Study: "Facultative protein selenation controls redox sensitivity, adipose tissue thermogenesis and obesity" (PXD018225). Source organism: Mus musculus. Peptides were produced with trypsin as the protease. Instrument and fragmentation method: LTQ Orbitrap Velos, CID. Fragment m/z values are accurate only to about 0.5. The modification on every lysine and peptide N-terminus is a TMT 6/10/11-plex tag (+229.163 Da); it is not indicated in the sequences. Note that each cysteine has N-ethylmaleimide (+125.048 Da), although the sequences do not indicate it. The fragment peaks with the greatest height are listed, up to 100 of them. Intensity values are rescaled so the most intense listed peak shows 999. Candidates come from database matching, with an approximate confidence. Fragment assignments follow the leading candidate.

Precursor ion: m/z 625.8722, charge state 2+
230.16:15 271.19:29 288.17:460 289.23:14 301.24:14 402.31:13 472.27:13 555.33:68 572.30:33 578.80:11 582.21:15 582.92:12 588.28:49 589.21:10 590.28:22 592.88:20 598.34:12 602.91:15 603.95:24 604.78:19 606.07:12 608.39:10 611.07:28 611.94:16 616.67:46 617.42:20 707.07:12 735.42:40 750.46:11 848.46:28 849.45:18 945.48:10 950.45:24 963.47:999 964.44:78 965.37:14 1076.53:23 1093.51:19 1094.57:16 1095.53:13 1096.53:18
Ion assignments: y2-17 at 271.19; y2 at 288.17; b4-17 at 555.33; b4 at 572.30; parent-18^2 at 616.67; b5 at 735.42; b6 at 848.46; y8 at 950.45; b7 at 963.47; b7 13C at 964.44; b8 at 1076.53
Interpretation: ATGLYLDLR, 99%
Molecular formula: C54[13C]4H96N13[15N]O16
Theoretical neutral mass: 1249.7233 Da
Matched intensity: 79%
Cleavages seen: 6 of 8
Protein match: EGF domain-specific O-linked N-acetylglucosamine transferase (Eogt, Q8BYW9)
Protein positions: 156-164
Organism: Mus musculus
Measured neutral mass: 1249.730 Da
Order taken from the database: T2-L4